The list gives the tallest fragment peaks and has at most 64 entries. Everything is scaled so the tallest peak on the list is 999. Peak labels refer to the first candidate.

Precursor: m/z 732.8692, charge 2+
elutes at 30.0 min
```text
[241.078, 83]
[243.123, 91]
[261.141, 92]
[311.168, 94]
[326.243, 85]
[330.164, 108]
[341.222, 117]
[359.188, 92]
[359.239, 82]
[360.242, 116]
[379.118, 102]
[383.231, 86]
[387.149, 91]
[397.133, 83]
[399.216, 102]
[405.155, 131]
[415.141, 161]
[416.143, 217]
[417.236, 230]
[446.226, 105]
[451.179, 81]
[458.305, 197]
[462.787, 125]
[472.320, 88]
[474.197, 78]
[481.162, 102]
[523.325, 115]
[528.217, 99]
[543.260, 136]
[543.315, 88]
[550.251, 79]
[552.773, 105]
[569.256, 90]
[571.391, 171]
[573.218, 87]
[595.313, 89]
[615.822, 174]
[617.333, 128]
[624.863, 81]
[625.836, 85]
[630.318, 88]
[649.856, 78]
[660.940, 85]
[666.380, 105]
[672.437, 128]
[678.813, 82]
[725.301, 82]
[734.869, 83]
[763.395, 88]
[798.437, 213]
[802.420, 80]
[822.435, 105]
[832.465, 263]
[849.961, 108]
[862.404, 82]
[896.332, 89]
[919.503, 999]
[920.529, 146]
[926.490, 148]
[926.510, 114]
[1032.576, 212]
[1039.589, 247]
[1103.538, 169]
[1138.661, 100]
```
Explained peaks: {"359.239": "y(3) +ALR", "458.305": "y(4) +V", "571.391": "y(5) +L", "672.437": "y(6) +T", "832.465": "y(7) +C[Carbamidomethyl]", "919.503": "y(8) +S", "1032.576": "y(9) +L", "615.822": "y(11)-H2O++", "415.141": "b(4)-H2O", "528.217": "b(5)-H2O", "330.164": "SEL internal"}
Rank 1: ESSELSC[Carbamidomethyl]TLVALR
Confidence in the match: high
Modifications: carbamidomethylation on C7; Calculated monoisotopic mass: 1463.7290 Da; Intensity explained: 31%; Bond coverage: 7 of 12; Protein: WD repeat- and FYVE domain-containing protein 4 (Wdfy4, E9Q2M9); Location: 476-488; Organism: Mus musculus; Precursor neutral mass: 1463.724 Da; Order not fixed by the main ion series: E1-E4, A11-R13

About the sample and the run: The sample analysed here came from Mus musculus. Sample details: material: spleen macrophages; health: beta-thalassemia; genotype: Hbbth3/+ (heterozygous beta1/beta2 globin deletion). Protease for the digest: trypsin. What were the spectra measured on? timsTOF Pro 2.